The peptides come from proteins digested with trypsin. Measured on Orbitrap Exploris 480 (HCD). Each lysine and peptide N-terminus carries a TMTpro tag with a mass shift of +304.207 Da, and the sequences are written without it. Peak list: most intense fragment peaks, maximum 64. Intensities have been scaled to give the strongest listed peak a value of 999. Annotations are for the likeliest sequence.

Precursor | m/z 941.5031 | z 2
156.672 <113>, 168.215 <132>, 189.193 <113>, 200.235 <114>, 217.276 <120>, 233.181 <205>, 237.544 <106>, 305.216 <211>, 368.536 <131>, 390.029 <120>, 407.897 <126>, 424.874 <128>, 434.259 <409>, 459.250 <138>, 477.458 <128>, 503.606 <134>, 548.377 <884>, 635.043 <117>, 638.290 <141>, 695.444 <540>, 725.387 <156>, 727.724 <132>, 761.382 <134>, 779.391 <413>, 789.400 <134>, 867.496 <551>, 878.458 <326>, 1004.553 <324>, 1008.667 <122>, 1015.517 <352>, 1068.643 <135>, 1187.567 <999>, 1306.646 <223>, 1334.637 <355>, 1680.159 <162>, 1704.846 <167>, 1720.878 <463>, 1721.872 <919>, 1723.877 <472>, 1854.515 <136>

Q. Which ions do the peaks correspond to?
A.
548.38	y2
695.44	y3
867.50	y5
1004.55	y6
434.26	b1
779.39	b6
878.46	b7
1015.52	b8
1187.57	b10
1334.64	b11
761.38	b6-H2O
1306.65	a11
305.22	cleaved tag

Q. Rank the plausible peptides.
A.
1) EGSGGSVHGDFPK (confident)